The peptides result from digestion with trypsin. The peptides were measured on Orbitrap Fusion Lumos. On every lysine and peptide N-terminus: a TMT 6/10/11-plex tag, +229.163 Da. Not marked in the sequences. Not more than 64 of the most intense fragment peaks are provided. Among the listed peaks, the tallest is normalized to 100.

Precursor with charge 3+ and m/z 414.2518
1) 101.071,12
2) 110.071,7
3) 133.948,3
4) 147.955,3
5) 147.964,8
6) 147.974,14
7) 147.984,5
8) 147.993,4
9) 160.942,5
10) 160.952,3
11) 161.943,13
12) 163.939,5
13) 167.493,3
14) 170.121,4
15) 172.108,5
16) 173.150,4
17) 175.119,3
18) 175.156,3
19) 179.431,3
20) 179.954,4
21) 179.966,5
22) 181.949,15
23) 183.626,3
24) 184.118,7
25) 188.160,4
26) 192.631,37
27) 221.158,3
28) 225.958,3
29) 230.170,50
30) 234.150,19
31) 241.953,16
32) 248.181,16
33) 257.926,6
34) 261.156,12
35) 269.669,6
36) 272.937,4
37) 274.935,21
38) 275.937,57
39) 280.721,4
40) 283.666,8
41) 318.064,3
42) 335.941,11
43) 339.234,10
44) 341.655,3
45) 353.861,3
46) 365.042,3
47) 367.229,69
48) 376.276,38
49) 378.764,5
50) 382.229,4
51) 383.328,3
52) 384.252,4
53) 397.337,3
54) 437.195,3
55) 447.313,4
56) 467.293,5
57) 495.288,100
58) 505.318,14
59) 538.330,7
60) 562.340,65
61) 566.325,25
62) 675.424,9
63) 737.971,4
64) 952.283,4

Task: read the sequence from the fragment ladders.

The precursor, m/z 414.2518 with charge state 3+, has neutral mass 1239.734 Da.

The y ladder begins at 19.018 (water plus a proton) and is read from the C-terminus:
y1 376.276: +357.258 = K(+229.16)
y2 505.318: +129.042 = E
y3 562.340: +57.022 = G
y4 675.424: +113.084 = L/I
Delta mass, final y ion to intact peptide (MH+): 565.32 = a stretch of undetermined residues

b ions, from the N-terminus, starting at a proton (1.007):
b1 367.229: +366.222 = H with the terminal +229.16
b2 495.288: +128.059 = Q
b3 566.325: +71.037 = A

The peptide matched here is HQAIGEK; its mass is calculated as 1239.734 Da. Caveat: nothing in these steps tells L from I.

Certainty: 0.98
Peak labels: 101.071 -> immonium Q | 110.071 -> immonium H | 184.118 -> b1++ | 230.170 -> tag ion | 283.666 -> b3++ | 339.234 -> a1 | 367.229 -> b1 | 376.276 -> y1 | 467.293 -> a2 | 495.288 -> b2 | 505.318 -> y2 | 538.330 -> a3 | 562.340 -> y3 | 566.325 -> b3 | 675.424 -> y4